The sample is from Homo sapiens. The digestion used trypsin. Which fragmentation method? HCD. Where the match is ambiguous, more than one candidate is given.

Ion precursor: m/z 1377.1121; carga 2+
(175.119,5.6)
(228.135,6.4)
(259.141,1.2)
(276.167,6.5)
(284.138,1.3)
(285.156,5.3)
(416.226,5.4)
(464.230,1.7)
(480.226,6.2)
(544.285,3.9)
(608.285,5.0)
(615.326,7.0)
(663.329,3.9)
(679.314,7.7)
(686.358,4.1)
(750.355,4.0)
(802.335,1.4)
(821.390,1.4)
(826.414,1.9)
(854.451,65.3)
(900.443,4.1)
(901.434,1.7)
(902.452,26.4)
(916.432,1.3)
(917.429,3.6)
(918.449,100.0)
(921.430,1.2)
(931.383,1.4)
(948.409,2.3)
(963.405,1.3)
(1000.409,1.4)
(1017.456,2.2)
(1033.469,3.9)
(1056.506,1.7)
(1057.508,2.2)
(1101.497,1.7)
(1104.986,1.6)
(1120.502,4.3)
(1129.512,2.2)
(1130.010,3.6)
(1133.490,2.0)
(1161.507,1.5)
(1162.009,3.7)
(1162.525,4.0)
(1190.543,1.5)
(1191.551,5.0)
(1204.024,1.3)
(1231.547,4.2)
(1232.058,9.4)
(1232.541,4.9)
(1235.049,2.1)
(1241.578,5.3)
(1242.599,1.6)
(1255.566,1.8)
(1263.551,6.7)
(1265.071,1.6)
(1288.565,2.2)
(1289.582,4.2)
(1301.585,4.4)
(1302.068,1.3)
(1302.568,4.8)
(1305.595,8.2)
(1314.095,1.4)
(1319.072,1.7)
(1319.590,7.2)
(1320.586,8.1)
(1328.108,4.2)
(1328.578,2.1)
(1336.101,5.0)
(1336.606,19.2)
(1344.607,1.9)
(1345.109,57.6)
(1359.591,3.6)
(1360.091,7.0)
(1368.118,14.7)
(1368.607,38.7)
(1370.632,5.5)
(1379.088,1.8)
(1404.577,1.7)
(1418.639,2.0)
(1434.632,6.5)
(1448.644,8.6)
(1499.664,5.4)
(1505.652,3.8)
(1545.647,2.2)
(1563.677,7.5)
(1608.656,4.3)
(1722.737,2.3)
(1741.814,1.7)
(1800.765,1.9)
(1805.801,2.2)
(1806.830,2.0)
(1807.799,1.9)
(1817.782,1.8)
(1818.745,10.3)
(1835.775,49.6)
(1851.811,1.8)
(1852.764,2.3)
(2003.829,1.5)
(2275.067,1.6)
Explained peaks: y9+ 918.45 | y9-CH4SO+ 854.45 | parent-CH4SO++ 1345.11 | b19+ 1835.78 | parent-NH3++ 1368.61 | parent-H2O++ 1368.12 | b19-NH3+ 1818.75 | b14+ 1448.64 | y14+ 1305.60 | b13+ 13C 1320.59 | y6+ 679.31 | y16+ 1563.68 | b13+ 1319.59 | y6-CH4SO+ 615.33 | y26++ 1263.55 | y15+ 1434.63 | y2+ 276.17 | b2+ 228.14 | y4+ 480.23 | y1+ 175.12 | y15-CH4SO+ 1370.63 | y4-CH4SO+ 416.23 | b3+ 285.16 | y12+ 1191.55 | y5+ 608.29 | y13-NH3+ 13C 1232.54 | b13-NH3+ 1302.57 | b13-H2O+ 1301.59 | y11+ 1120.50 | y13-NH3+ 1231.55 | y9-H2O+ 900.44 | y7-CH4SO+ 686.36 | y7+ 750.36 | y5-CH4SO+ 544.29 | y10+ 1033.47 | b15+ 1505.65 | y24++ 13C 1162.01 | b10+ 948.41 | y14-NH3+ 1288.57 | b16-NH3+ 1545.65 | y18+ 1805.80 | y11-CH4SO+ 13C 1057.51 | y25++ 1235.05 | b19-H2O+ 1817.78 | y9-NH3+ 901.43 | y11-CH4SO+ 1056.51 | y18-CH4SO+ 1741.81 | b21+ 2003.83 | b12+ 1190.54 | y24++ 1161.51 | b9-NH3+ 802.34 | b10-NH3+ 931.38 | y8+ 821.39 | y2-NH3+ 259.14
Peptide candidates:
1. NLGFGGGSEENKEEGGASDPAAAQGM[Oxidation]TR, secure, 99%
Modifications: oxidation on M26; Calculated monoisotopic mass: 2752.1995 Da; Explained intensity: 77%; Protein's organism: Homo sapiens; Measured neutral mass: 2752.210 Da; Residues the ladder does not order: N1-L2, G5-E10, N11-K12, G25-M26